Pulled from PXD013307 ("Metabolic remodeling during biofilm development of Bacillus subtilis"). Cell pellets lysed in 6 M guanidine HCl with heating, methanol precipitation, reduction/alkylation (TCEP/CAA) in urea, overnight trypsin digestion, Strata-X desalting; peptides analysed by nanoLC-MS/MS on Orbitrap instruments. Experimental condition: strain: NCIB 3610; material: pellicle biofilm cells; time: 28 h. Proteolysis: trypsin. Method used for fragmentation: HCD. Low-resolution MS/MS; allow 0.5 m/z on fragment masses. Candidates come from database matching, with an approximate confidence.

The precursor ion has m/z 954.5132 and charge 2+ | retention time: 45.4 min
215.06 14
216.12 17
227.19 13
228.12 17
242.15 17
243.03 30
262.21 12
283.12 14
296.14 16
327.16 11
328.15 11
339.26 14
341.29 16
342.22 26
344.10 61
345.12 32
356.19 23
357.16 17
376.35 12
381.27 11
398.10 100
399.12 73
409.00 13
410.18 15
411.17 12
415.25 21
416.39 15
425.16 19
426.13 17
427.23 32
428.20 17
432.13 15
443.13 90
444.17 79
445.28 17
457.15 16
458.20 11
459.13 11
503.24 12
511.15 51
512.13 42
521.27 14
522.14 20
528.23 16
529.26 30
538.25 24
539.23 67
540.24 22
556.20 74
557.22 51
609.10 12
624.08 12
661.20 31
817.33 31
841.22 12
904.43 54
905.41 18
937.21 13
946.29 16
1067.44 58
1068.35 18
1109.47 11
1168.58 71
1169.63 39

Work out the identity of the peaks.
y4 at 432.13, y5 at 503.24, y7 at 661.20, y9 at 817.33, y10 at 904.43, y11 at 1067.44, y12 at 1168.58, b2 at 215.06, b4 at 428.20, b5 at 556.20, b3-H2O at 296.14, b4-H2O at 410.18, b5-H2O at 538.25, b5-NH3 at 539.23, a5 at 528.23, b5-NH3 iso1 at 540.24, y10 iso1 at 905.41, y11 iso1 at 1068.35, y12 iso1 at 1169.63

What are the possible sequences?
LTVNQLATYSGVSAAGISR 0.99

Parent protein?
HTH-type transcriptional repressor RghR (rghR, O32236), residues 17 to 35.

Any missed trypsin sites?
Missed cleavages: none.

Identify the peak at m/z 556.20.
What appears at m/z 556.20 is b5, namely the first 5 residues (LTVNQ), charge 1+.